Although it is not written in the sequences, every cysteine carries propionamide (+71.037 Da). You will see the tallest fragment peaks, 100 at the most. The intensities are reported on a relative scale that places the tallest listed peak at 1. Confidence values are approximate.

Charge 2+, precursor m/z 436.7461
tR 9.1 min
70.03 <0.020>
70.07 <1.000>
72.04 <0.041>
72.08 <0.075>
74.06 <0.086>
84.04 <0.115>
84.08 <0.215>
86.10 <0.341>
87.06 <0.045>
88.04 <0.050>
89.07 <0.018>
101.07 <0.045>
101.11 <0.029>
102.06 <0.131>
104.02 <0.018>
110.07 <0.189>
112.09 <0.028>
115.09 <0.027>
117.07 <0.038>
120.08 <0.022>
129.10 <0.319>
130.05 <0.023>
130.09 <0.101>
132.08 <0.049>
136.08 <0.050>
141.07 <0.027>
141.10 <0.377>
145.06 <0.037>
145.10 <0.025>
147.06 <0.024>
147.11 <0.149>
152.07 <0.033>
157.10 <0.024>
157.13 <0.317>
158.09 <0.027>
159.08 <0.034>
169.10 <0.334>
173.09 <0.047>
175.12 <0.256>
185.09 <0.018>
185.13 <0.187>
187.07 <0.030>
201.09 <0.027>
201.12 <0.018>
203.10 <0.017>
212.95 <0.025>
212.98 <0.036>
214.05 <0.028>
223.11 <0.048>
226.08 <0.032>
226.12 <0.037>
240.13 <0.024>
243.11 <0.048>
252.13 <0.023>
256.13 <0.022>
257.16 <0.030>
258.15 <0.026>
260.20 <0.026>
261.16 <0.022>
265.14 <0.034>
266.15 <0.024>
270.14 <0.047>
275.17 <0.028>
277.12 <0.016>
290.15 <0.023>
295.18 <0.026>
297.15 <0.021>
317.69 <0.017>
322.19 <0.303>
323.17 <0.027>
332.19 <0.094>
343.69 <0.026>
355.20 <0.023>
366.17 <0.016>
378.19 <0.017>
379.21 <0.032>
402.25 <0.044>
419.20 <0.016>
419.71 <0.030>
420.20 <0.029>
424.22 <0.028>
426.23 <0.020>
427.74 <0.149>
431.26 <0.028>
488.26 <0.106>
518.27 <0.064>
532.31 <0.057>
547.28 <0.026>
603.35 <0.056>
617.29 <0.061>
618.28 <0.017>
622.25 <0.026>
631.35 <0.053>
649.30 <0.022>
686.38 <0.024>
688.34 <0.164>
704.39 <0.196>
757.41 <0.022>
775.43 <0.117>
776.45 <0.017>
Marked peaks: 70.07 P immonium | 72.08 V immonium | 74.06 T immonium | 84.04 Q-NH3 immonium | 84.08 K-NH3 immonium | 101.07 Q immonium | 101.11 K immonium | 129.10 y1-H2O | 130.09 y1-NH3 | 141.10 a2 | 147.11 y1 | 169.10 b2 | 252.13 b3-H2O | 257.16 y2-H2O | 270.14 b3 | 275.17 y2 | 323.17 b4-H2O | 332.19 y3 | 343.69 y7-H2O++ | 379.21 y8-H2O++ | 424.22 b5-H2O | 427.74 parent-H2O++ | 431.26 y4 | 532.31 y5 | 603.35 y6 | 686.38 y7-H2O | 704.39 y7 | 757.41 y8-H2O | 775.43 y8
Hits:
- PATATVGQK: 0.99
Molecular formula: C37H65N11O13
Calculated monoisotopic mass: 871.4763 Da
Precursor error: +1.5 ppm
Explained intensity: 50%
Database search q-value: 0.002

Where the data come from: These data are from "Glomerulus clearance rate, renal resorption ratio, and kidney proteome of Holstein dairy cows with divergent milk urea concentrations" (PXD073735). Origin (species): Bos taurus. The sample: strain: German Holstein; material: kidney cortex and medulla; medium: total mixed ration, 15% crude protein. Peptides were produced with trypsin as the protease. Source instrument: Q Exactive HF.